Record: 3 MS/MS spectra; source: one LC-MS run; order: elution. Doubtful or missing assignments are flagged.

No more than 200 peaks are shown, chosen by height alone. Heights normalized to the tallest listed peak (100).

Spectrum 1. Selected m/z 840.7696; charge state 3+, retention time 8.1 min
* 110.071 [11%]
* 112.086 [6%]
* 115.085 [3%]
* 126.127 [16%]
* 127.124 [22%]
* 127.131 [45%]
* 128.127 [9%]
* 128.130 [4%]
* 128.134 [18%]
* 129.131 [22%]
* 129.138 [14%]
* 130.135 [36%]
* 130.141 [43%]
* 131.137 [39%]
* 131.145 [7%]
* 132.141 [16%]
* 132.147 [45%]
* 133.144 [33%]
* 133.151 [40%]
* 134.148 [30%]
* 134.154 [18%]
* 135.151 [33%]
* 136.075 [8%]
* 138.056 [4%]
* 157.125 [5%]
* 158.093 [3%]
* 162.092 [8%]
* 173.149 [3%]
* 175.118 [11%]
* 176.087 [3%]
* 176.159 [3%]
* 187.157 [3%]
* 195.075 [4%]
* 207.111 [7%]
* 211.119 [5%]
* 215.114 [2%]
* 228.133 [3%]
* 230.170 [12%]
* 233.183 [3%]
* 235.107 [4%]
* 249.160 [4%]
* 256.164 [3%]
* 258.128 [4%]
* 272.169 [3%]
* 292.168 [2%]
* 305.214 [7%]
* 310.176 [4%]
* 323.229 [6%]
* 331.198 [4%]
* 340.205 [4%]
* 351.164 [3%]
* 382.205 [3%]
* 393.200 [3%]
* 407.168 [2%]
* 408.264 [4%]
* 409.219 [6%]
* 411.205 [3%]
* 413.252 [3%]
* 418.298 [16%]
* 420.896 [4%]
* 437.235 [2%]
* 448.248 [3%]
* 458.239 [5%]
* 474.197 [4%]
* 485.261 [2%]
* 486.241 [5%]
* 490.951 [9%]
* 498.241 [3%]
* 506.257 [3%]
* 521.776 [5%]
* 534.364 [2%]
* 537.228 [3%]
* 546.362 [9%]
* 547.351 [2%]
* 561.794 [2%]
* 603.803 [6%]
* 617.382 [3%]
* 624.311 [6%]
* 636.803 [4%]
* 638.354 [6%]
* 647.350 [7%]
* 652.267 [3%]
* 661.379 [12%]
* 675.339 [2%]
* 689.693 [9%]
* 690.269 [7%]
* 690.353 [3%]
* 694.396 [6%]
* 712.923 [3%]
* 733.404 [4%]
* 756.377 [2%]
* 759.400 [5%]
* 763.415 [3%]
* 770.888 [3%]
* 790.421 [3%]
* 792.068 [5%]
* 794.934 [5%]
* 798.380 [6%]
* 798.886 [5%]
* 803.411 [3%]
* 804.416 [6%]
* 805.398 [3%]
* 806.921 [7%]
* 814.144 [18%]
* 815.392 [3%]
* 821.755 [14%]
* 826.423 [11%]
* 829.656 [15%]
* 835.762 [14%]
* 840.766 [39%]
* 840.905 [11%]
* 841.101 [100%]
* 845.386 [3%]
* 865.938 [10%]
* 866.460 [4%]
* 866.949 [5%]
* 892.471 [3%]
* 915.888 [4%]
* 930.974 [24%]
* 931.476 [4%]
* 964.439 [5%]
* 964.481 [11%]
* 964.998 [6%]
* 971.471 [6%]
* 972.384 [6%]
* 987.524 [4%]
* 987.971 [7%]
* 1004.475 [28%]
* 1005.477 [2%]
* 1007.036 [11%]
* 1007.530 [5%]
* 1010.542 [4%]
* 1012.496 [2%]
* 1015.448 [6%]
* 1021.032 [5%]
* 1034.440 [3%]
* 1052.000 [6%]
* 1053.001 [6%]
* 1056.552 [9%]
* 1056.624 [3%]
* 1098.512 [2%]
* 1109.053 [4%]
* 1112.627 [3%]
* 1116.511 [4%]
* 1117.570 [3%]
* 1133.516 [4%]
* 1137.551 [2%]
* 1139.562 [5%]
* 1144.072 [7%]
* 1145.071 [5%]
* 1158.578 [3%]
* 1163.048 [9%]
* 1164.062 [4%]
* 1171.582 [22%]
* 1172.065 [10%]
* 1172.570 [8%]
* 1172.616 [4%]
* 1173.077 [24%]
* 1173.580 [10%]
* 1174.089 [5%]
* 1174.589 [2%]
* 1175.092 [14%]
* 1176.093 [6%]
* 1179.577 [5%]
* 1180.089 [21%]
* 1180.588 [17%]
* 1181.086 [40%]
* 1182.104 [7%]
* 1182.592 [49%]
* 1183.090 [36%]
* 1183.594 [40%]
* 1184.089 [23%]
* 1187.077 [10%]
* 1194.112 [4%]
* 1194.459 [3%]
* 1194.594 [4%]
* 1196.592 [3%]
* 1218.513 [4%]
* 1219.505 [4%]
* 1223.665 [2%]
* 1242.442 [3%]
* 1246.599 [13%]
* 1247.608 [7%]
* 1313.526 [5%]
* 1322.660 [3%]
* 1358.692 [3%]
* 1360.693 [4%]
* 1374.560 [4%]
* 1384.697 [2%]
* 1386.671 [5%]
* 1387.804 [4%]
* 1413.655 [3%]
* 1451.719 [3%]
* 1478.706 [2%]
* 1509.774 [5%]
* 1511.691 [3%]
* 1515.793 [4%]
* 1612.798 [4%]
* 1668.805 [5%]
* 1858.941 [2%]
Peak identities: y1 at 175.118, y3 at 409.219, y6 at 690.353, y9 at 1004.475, y10 at 1133.516, y11 at 1246.599, y13 at 1515.793, y15²⁺ at 865.938, y17²⁺ at 987.971, y18²⁺ at 1052.000, b1 at 418.298, b2 at 546.362, b3 at 661.379, b4 at 790.421, b9 at 1387.804, b9²⁺ at 694.396, b14²⁺ at 964.481, b15²⁺ at 1021.032, b16²⁺ at 1056.552, y1-NH3 at 158.093, y10-NH3 at 1116.511, y12-H2O at 1384.697, y14-NH3 at 1612.798, y14-NH3²⁺ at 806.921, b6-H2O at 987.524, b15-NH3²⁺ at 1012.496, p³⁺ at 840.766, internal-LAA at 256.164, R-NH3 immonium at 112.086, Y immonium at 136.075, intact tag at 305.214, reporter at 126.127, reporter at 127.124, reporter at 127.131, reporter at 128.127, reporter at 128.130, reporter at 128.134, reporter at 129.131, reporter at 129.138, reporter at 130.135, reporter at 130.141, reporter at 131.137, reporter at 131.145, reporter at 132.141, reporter at 132.147, reporter at 133.144, reporter at 133.151, reporter at 134.148, reporter at 134.154, reporter at 135.151, p³⁺ isotope at 841.101, y9 isotope at 1005.477, y11 isotope at 1247.608
Candidates:
- [TMTpro]-LQDETNLRLEAENN[Ammonia-loss]LAAYR: 35%
- [TMTpro]-LQDETNLRLEAEN[Ammonia-loss]NLAAYR: 35%
- something unlisted: 30%
The fragments leave the site open.

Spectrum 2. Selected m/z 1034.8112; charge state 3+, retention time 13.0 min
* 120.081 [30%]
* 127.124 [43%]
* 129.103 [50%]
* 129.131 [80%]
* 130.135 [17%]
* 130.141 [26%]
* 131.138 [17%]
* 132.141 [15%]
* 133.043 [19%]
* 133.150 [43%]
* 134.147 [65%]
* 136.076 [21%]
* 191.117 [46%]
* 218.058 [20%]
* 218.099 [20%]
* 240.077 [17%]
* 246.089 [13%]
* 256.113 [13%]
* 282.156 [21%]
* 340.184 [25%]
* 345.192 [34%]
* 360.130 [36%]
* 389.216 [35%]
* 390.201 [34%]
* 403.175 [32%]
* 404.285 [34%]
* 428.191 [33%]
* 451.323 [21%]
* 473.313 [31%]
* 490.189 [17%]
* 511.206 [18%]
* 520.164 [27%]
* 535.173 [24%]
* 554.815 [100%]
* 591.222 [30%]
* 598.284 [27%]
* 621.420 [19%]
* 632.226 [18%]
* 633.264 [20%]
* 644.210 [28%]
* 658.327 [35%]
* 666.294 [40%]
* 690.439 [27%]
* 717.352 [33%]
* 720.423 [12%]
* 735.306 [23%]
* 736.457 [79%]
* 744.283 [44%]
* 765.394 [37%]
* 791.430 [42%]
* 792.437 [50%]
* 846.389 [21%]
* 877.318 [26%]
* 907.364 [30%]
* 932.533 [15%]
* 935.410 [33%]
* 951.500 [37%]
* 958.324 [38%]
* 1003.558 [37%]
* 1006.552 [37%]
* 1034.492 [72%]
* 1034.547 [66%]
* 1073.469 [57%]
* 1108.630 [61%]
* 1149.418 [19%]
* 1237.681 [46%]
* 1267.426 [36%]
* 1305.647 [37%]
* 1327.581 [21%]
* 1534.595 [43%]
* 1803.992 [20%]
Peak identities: y1 at 451.323, y3 at 621.420, y4 at 736.457, y8 at 1108.630, y8²⁺ at 554.815, y9 at 1237.681, b2 at 246.089, b3 at 360.130, b4 at 520.164, b6-H2O at 744.283, a2 at 218.099, internal-PLE at 340.184, internal-PLENSG at 598.284, F immonium at 120.081, C(cam) immonium at 133.043, reporter at 127.124, reporter at 129.131, reporter at 130.135, reporter at 130.141, reporter at 131.138, reporter at 132.141, reporter at 133.150, reporter at 134.147
Candidates:
- NMNC[Carbamidomethyl]IEMGGNPLENSGFEPGAFDGLK[TMTpro]: 90%

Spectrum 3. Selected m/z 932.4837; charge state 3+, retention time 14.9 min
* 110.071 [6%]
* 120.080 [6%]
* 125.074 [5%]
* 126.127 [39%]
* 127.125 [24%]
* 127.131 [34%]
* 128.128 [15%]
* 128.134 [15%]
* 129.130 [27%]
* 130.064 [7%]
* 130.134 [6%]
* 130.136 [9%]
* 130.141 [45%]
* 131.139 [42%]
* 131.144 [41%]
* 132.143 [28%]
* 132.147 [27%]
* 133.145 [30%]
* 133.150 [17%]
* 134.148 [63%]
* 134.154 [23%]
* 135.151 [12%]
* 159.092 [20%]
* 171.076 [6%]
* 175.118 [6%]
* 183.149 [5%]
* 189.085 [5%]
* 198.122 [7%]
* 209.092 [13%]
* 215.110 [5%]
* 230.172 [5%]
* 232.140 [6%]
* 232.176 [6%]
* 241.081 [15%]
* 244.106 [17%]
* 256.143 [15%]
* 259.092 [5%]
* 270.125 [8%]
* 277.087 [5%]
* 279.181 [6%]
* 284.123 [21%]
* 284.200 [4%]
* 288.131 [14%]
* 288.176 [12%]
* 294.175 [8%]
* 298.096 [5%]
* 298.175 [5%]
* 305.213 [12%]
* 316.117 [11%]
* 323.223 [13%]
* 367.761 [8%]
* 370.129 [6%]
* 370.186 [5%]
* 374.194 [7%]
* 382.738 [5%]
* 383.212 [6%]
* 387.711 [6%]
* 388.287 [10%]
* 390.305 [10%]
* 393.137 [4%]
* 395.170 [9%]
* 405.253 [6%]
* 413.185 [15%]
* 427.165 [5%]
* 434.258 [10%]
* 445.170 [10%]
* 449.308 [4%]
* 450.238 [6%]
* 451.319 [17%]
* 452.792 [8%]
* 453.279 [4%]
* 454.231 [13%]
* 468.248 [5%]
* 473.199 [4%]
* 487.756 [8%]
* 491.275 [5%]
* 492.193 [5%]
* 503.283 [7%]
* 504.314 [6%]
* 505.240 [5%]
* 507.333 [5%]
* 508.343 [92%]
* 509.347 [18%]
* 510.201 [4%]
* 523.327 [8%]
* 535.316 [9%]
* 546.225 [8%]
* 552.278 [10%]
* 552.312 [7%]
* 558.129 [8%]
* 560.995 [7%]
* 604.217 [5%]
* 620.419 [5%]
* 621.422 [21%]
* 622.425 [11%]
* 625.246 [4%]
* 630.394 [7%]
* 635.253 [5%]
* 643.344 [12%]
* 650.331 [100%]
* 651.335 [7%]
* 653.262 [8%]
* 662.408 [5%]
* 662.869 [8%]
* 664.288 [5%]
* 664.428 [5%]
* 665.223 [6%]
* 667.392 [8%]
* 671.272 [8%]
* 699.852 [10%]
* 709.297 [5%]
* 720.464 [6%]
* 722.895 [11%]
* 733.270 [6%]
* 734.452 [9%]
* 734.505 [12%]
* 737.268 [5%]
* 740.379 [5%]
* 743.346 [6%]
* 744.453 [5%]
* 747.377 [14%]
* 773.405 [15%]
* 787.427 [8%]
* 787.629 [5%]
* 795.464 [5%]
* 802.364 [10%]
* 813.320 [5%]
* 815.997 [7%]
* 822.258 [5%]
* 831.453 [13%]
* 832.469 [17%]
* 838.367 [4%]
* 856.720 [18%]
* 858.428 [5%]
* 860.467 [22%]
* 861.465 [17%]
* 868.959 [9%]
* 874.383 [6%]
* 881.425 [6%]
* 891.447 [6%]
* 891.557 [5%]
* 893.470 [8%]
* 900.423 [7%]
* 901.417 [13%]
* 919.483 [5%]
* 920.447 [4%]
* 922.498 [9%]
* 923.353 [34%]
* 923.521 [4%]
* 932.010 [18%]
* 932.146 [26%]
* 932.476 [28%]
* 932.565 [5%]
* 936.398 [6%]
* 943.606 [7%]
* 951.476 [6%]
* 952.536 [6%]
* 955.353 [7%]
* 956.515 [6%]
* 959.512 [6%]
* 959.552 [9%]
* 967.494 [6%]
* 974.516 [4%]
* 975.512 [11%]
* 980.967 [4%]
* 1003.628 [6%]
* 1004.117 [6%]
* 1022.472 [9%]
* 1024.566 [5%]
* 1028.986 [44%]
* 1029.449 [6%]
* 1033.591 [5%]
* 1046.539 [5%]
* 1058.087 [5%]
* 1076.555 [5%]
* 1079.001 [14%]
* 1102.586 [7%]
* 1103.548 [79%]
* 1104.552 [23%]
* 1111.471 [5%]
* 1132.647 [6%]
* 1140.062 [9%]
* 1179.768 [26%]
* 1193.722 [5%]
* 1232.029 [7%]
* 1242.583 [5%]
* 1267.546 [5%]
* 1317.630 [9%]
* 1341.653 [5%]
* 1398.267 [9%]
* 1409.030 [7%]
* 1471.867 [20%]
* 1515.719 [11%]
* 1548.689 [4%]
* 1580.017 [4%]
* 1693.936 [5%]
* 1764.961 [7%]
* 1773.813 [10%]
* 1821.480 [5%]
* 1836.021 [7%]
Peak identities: y1 at 451.319, y2 at 508.343, y3 at 621.422, y4 at 734.505, y4²⁺ at 367.761, b1 at 434.258, b3 at 650.331, b4 at 747.377, b5 at 860.467, b6 at 974.516, b7 at 1103.548, b10 at 1515.719, b12 at 1773.813, y6-H2O at 1003.628, y7-H2O at 1132.647, b6-H2O at 956.515, a5 at 832.469, p³⁺ at 932.146, internal-WEE at 445.170, internal-PLNE at 454.231, W immonium at 159.092, intact tag at 305.213, reporter at 126.127, reporter at 127.125, reporter at 127.131, reporter at 128.128, reporter at 128.134, reporter at 129.130, reporter at 130.134, reporter at 130.136, reporter at 130.141, reporter at 131.139, reporter at 131.144, reporter at 132.143, reporter at 132.147, reporter at 133.145, reporter at 133.150, reporter at 134.148, reporter at 134.154, reporter at 135.151, y2 isotope at 509.347, y3 isotope at 622.425, b3 isotope at 651.335, b5 isotope at 861.465, p³⁺ isotope at 932.476, b6 isotope at 975.512, b7 isotope at 1104.552
Candidates:
- [TMTpro]-ETDPLNEPWEEEWTLLGK[TMTpro] picked at isotope +1: 99%

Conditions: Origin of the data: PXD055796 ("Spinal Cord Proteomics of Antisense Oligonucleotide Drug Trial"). The sample derives from Homo sapiens. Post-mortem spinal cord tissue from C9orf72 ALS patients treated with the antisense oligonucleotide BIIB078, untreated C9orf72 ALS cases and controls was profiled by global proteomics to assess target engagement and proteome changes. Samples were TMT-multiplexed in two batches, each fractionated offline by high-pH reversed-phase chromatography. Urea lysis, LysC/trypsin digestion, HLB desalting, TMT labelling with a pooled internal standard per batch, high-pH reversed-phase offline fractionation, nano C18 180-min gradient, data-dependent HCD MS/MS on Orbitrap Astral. The sample: run type: fraction series; material: spinal cord tissue; extract: high-pH reversed-phase peptide fraction; fraction: 60. Enzyme: trypsin. The peptide ions were fragmented by HCD; the mass spectrometer was Orbitrap Astral.